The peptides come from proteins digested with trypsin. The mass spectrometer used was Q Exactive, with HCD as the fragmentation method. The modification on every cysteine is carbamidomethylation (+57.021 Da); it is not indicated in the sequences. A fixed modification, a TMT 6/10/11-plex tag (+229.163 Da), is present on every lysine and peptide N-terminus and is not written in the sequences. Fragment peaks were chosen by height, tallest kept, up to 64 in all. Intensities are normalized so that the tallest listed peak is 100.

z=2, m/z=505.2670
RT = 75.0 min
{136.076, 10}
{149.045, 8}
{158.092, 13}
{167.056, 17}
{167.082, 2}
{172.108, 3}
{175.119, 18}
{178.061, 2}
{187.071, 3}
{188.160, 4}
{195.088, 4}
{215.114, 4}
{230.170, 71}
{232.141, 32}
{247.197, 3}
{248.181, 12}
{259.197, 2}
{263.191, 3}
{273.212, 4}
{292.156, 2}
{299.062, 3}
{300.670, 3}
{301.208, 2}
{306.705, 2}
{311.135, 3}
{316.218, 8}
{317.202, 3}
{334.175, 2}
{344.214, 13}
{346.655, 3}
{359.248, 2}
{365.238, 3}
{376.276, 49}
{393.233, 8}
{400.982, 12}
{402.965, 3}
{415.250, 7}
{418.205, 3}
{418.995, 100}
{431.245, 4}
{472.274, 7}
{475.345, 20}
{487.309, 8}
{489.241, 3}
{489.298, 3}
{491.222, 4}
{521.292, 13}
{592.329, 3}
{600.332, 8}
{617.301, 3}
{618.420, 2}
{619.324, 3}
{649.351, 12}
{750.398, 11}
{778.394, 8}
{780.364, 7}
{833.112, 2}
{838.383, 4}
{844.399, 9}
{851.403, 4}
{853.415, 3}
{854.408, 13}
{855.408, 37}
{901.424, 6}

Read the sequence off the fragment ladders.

Precursor (2+) at m/z 505.2670: neutral mass 1008.519 Da.

y-ion ladder, read starting at the C-terminus, from H2O plus a proton (19.018):
y1 175.119: +156.101 = R
y2 232.141: +57.022 = G
y? 418.205: +186.064 = tentatively W, or A + D, or E + G, order unknown
y? 489.241: +71.036 = A
y? 617.301: +128.060 = Q
Gap from the last y ion to MH+: 392.23 = Y with the terminal +229.16

The b series is read from the N-terminus and starts from a proton (1.007):
b1 393.233: +392.226 = Y with the terminal +229.16
b2 521.292: +128.059 = Q
b3 592.329: +71.037 = A
b4 649.351: +57.022 = G
b5 778.394: +129.043 = E
MH+ - H2O - last b ion: 213.12 = tentatively G + R, or N + V, order unknown

Sequence matched: YQAGEGR (theoretical mass 1008.519 Da).

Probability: 99%
Fragment ions: 136.08 [immonium Y], 158.09 [y1-NH3], 175.12 [y1], 215.11 [y2-NH3], 230.17 [tag ion], 232.14 [y2], 365.24 [a1], 393.23 [b1], 418.21 [y4], 489.24 [y5], 521.29 [b2], 592.33 [b3], 617.30 [y6], 649.35 [b4], 750.40 [a5], 778.39 [b5]